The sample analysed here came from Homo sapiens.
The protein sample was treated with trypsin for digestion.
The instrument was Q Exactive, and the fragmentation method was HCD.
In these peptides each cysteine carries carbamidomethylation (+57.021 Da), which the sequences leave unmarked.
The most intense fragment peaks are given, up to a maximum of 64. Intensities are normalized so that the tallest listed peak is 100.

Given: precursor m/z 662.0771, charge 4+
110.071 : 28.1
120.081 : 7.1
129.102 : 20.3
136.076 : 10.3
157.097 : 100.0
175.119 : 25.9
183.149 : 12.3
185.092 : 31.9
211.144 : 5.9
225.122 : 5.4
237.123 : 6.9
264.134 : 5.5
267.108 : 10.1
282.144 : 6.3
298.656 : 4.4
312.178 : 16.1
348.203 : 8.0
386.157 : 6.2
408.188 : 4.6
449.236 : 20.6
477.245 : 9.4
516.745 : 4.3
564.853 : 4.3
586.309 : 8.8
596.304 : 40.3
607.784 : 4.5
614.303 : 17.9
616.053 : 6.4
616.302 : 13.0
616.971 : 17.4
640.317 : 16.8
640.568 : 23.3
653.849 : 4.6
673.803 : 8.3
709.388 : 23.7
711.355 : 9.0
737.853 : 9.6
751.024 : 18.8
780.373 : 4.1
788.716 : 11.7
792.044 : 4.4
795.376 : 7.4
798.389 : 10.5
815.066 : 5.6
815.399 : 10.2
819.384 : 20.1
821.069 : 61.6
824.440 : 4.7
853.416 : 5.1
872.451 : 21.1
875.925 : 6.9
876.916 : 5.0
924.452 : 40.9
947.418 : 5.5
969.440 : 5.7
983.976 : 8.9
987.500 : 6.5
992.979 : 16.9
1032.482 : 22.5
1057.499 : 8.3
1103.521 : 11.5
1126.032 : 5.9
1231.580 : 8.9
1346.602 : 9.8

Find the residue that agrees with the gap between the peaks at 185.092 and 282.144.
Between the peaks lies a gap of 97.052, matching proline (P), for which the residue mass is 97.053.

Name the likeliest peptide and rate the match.
SPPLHEHPLYKDQACYIFHHR 99%

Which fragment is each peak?
imm. H at 110.071, imm. F at 120.081, imm. Y at 136.076, a2 at 157.097, y1 at 175.119, int. PL-CO at 183.149, b2 at 185.092, int. PL at 211.144, y3++ at 225.122, b3-H2O at 264.134, int. HE at 267.108, b3 at 282.144, y4++ at 298.656, y2 at 312.178, int. PLH at 348.203, y3 at 449.236, int. PLHE at 477.245, y7++ at 516.745, y4 at 596.304, y9-NH3++ at 607.784, int. PLHEH at 614.303, y19++++ at 616.053, y19++++ M+1 at 616.302, y20++++ at 640.317, y20++++ M+1 at 640.568, y10++ at 673.803, y5 at 709.388, int. PPLHEH at 711.355, y11++ at 737.853, y17+++ at 751.024, b7-H2O at 780.373, y18+++ at 788.716, b7 at 798.389, y12++ at 819.384, y19+++ at 821.069, y20+++ at 853.416, y6 at 872.451, y13++ at 875.925, y14++ at 924.452, y15-H2O++ at 983.976, y15++ at 992.979, y7 at 1032.482, y16++ at 1057.499, y8 at 1103.521, y17++ at 1126.032, y9 at 1231.580, y10 at 1346.602